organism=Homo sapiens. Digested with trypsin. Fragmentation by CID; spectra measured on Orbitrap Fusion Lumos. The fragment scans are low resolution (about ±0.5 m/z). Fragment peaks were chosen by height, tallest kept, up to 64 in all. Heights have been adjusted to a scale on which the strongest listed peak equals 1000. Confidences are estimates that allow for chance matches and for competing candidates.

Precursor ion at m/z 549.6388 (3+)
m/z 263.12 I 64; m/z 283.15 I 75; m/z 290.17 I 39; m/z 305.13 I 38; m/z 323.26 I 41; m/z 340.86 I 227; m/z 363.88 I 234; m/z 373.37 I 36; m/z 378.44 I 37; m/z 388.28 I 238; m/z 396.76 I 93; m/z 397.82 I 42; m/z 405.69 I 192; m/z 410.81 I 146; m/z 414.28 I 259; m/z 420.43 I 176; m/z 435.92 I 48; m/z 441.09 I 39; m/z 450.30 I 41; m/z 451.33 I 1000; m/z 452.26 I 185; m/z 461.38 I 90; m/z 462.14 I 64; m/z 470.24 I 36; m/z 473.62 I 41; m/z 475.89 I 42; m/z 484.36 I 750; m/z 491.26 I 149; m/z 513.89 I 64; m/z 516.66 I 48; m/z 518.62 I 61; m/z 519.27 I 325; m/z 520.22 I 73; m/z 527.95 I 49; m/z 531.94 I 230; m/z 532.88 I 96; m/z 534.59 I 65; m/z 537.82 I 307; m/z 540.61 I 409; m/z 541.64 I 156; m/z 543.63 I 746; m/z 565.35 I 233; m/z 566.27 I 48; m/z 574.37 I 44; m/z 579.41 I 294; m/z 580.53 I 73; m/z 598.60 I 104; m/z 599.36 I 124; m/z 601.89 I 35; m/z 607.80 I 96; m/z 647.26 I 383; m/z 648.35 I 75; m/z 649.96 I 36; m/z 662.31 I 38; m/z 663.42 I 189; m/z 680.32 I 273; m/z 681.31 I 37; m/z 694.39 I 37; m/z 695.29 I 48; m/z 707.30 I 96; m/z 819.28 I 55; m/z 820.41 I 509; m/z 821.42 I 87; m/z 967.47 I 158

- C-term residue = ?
  Lysine [K].

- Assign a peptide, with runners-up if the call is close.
  * (tmtpro)-WTDLFDNK(tmtpro) (0.99)

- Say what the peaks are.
  y2²⁺ 283.15 | y3²⁺ 340.86 | y4-NH3²⁺ or y4-H2O²⁺ 405.69 | b4²⁺ 410.81 | y4²⁺ 414.28 | y1 451.33 | y1 M+1 452.26 | b5²⁺ 484.36 | b1 491.26 | y6-H2O²⁺ 519.27 | prec-H2O³⁺ 543.63 | y2 565.35 | y2 M+1 566.27 | b2-H2O 574.37 | y3-H2O 662.31 | y3-NH3 663.42 | y3 680.32 | y3 M+1 681.31 | b3 707.30 | b4 820.41 | b4 M+1 821.42 | b5 967.47

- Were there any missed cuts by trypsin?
  None present.

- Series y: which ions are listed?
  y1, y2, y3 and y4.

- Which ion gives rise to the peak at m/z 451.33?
  The ion y1 accounts for m/z 451.33: the last residue (K), charge 1+.